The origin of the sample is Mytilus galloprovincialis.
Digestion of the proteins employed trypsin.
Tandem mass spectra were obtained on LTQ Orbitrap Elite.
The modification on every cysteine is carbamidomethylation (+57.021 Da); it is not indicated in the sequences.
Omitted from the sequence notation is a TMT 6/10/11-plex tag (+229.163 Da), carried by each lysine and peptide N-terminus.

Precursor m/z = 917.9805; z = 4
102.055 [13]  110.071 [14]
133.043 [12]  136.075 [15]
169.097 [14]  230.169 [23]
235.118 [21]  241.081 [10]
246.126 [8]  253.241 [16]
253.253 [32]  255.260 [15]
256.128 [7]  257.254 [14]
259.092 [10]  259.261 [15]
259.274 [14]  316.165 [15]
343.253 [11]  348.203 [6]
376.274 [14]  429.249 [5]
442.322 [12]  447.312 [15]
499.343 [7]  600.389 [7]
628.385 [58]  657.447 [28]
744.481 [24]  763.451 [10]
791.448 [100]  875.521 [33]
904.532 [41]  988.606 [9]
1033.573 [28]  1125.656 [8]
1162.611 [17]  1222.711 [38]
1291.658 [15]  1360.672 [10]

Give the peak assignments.
- b5, 791.448
- b4, 628.385
- b6, 904.532
- y9, 1222.711
- y6, 875.521
- y4, 657.447
- b7, 1033.573
- y5, 744.481
- tag ion, 230.169
- int. HP, 235.118
- b8, 1162.611
- int. PAF, 316.165
- immonium Y, 136.075
- b9, 1291.658
- y2, 447.312
- int. PA, 169.097
- y1, 376.274
- immonium H, 110.071
- immonium E, 102.055
- immonium C(cam), 133.043
- b2, 442.322
- b1, 343.253
- a5, 763.451
- int. EE-H2O, 241.081
- int. EE, 259.092
- y7, 988.606
- y8, 1125.656
- b3, 499.343
- a4, 600.389
- int. SPA, 256.128
- int. PHI, 348.203
- int. PAFI, 429.249

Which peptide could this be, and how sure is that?
LVGEYIEEECISPAFITEHPHIMSPLAK (99%)

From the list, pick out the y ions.
y1, y2, y4, y5, y6, y7, y8 and y9.